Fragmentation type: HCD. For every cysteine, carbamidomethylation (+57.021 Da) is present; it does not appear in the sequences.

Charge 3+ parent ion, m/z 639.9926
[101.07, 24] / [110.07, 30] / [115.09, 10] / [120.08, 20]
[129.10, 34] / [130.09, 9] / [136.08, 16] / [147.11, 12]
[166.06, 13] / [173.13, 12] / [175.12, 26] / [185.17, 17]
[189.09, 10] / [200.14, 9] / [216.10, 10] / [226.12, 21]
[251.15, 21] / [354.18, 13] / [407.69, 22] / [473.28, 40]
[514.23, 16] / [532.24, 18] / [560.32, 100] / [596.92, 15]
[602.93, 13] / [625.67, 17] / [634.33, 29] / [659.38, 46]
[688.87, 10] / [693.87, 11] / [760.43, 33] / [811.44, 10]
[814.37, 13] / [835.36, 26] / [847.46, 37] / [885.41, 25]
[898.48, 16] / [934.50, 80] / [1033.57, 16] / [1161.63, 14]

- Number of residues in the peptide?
  19 amino acid residues.

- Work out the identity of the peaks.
  101.07: imm Q
175.12: y1
189.09: b2
216.10: SQ internal
226.12: PQ internal
354.18: PQGA internal
473.28: y4
514.23: b5-H2O
532.24: b5
560.32: y5
659.38: y6
693.87: y14++
760.43: y7
814.37: b8
847.46: y8
885.41: b9
934.50: y9
1033.57: y10
1161.63: y12

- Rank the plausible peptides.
  TSQTNPQGAVSSTVSGLQR
Match confidence: 0.99

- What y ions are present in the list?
  y1, y4, y5, y6, y7, y8, y9, y10, y12 and y14.